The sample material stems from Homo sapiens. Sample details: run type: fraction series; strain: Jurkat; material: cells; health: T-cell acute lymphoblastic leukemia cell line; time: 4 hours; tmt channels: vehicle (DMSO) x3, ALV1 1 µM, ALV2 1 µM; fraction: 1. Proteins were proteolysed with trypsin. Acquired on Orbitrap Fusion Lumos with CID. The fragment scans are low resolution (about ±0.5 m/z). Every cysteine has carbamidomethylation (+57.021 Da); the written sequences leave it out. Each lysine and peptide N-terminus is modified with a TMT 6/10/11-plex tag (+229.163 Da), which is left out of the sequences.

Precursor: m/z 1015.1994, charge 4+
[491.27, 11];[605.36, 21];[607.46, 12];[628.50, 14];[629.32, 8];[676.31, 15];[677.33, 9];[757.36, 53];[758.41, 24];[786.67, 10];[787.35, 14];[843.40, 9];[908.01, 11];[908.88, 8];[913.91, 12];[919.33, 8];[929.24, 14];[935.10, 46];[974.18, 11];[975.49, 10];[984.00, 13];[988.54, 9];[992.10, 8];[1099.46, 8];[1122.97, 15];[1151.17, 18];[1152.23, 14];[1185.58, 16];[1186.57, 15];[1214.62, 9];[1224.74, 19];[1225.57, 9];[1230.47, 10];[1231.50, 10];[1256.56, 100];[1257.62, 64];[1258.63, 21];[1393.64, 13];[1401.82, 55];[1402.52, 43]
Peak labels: 1256.56 = b10; 1257.62 = b10 iso1; 1401.82 = y22^2; 757.36 = b5; 758.41 = b5 iso1; 605.36 = y3; 1224.74 = y19^2; 1151.17 = y18^2; 1185.58 = b9; 1186.57 = b9 iso1; 1122.97 = y17^2 or b19^2; 676.31 = y4; 628.50 = b4; 607.46 = y8^2; 908.01 = y13^2 or b15^2; 491.27 = y2; 843.40 = y12^2; 919.33 = y6
Interpretation: EGVIEPDTDAPQEM(+15.99)GDENAEITEEMM(+31.99)DQANDK
Match confidence: speculative
Close rivals: EGVIEPDTDAPQEM(+15.99)GDENAEITEEM(+31.99)MDQANDK (speculative)
Observed mass: 4056.768 Da